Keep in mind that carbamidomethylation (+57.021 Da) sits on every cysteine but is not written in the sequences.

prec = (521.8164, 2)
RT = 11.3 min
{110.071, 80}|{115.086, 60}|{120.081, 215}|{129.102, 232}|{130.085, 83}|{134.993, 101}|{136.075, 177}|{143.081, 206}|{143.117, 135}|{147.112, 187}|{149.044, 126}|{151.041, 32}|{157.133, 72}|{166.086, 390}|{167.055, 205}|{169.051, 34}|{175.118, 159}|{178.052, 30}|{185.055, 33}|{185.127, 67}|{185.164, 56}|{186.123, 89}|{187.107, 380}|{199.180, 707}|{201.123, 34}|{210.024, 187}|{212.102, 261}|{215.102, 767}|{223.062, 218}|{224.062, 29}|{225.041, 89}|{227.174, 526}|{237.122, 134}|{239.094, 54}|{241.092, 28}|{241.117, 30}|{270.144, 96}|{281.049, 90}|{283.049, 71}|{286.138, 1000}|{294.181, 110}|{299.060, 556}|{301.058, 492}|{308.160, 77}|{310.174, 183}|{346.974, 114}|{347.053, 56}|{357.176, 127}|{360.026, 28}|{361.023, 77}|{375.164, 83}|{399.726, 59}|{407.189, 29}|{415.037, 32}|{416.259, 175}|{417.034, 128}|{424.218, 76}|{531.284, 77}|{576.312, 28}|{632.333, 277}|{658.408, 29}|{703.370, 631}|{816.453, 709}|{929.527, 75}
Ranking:
- ILIATDVAAR 0.99
Modified residues: none | Formula: C46H83N13O14 | Precursor mass error: +0.0 ppm | Matched intensity: 39% | Bonds covered: 6 of 9 | Stretches of unproven order: V7-A9
Peak labels: 175.12 [y1], 199.18 [a2], 227.17 [b2], 286.14 [int. DVA], 308.16 [y6-NH3^2], 357.18 [int. DVAA], 399.73 [y8-H2O^2], 416.26 [y4], 531.28 [y5], 632.33 [y6], 703.37 [y7], 816.45 [y8]

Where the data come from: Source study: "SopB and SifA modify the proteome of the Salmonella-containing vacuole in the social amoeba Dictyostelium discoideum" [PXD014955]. Organisms in this study: Dictyostelium discoideum and Salmonella enterica subsp. enterica serovar Typhimurium str. 14028S. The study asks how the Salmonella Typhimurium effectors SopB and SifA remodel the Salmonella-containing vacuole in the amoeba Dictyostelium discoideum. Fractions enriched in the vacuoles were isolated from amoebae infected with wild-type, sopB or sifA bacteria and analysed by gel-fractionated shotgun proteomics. Sample conditions: fraction: gel slice 5. Protein digestion was performed with trypsin. Spectra from Q Exactive, fragmentation method HCD.